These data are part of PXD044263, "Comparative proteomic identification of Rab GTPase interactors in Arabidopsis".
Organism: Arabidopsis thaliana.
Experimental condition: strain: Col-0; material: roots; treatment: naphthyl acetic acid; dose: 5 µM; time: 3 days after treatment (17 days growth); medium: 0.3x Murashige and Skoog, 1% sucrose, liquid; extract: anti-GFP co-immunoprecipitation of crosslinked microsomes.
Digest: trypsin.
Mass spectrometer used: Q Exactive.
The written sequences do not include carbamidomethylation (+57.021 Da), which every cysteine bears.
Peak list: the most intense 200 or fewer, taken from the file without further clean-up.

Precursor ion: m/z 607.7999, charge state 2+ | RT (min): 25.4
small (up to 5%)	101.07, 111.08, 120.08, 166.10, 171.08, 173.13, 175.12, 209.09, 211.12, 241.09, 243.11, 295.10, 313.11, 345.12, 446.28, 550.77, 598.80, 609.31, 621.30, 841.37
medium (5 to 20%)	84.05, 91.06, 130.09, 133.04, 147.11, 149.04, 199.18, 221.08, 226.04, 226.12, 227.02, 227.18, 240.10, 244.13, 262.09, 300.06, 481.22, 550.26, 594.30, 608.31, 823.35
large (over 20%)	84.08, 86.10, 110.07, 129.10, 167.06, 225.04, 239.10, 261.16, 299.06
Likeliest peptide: HTNQLCSINK, 0.99
Formula: C49H83N17O17S
Monoisotopic mass: 1213.5874 Da
Precursor neutral mass: 1213.585 Da
Explained peaks: [(147.11, "y1 +K"), (261.16, "y2 +N"), (621.30, "y5 +CSI"), (481.22, "b4"), (594.30, "b5 +L"), (841.37, "b7 +CS"), (129.10, "y1-H2O"), (130.09, "y1-NH3"), (244.13, "y2-NH3"), (823.35, "b7-H2O"), (211.12, "a2"), (598.80, "prec-H2O++"), (84.05, "immonium Q-NH3"), (84.08, "immonium K-NH3"), (86.10, "immonium L/I"), (101.07, "immonium Q"), (110.07, "immonium H"), (133.04, "immonium C(cam)"), (111.08, "immonium H isotope")]